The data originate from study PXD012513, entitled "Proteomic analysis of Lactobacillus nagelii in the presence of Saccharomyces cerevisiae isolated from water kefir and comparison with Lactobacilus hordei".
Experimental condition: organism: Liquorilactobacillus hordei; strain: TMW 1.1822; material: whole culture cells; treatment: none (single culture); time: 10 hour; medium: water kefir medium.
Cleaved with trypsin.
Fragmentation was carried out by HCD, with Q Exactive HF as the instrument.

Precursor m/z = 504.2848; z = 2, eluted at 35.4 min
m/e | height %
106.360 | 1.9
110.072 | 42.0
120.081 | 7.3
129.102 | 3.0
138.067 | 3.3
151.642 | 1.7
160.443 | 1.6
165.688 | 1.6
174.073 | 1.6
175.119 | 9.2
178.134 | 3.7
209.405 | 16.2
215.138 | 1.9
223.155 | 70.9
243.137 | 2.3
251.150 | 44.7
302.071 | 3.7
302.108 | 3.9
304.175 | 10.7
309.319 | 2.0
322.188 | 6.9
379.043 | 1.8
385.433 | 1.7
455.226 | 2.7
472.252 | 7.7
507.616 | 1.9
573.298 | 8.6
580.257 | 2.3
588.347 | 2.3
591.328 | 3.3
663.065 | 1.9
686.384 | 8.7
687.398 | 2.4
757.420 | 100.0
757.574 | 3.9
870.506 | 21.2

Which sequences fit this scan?
HIAITPAER, probability 0.99

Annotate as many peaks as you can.
175.12 [y1 +R], 472.25 [y4 +PAE], 573.30 [y5 +T], 686.38 [y6 +I], 757.42 [y7 +A], 870.51 [y8 +I], 251.15 [b2 +HI], 322.19 [b3 +A], 455.23 [y4-17], 304.18 [b3-18], 223.16 [a2], 215.14 [int. IT], 110.07 [Imm-H]

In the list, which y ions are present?
y1, y4, y5, y6, y7 and y8.

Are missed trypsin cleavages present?
Missed cleavages: none.

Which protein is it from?
N-acetyltransferase (BSQ49_06420, A0A3S6QU66, Liquorilactobacillus hordei), residues 71 to 79.

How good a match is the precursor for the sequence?
Calculation gives m/z 504.2853, hence an error of -0.9 ppm.